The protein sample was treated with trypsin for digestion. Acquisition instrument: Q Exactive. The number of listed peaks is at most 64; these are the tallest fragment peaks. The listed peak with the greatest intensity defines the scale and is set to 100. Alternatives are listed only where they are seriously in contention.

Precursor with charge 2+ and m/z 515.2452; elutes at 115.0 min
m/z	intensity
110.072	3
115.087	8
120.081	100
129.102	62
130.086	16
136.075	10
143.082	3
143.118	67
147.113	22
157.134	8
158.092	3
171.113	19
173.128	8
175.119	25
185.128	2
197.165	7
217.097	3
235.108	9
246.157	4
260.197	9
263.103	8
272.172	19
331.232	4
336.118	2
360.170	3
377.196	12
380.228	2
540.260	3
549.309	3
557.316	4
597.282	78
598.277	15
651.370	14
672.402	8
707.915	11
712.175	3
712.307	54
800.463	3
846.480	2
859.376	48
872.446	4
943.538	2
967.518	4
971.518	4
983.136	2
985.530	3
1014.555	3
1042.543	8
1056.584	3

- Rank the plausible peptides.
  GLFDGYMAR (prob. 0.99)

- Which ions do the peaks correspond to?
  {"175.12": "y1", "246.16": "y2", "377.20": "y3", "540.26": "y4", "597.28": "y5", "712.31": "y6", "859.38": "y7", "171.11": "b2", "158.09": "y1-NH3", "360.17": "y3-NH3", "143.12": "a2", "235.11": "internal-FD-CO", "263.10": "internal-FD", "336.12": "internal-DGY", "120.08": "immonium F", "136.08": "immonium Y"}

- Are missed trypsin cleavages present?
  None.

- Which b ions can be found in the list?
  b2.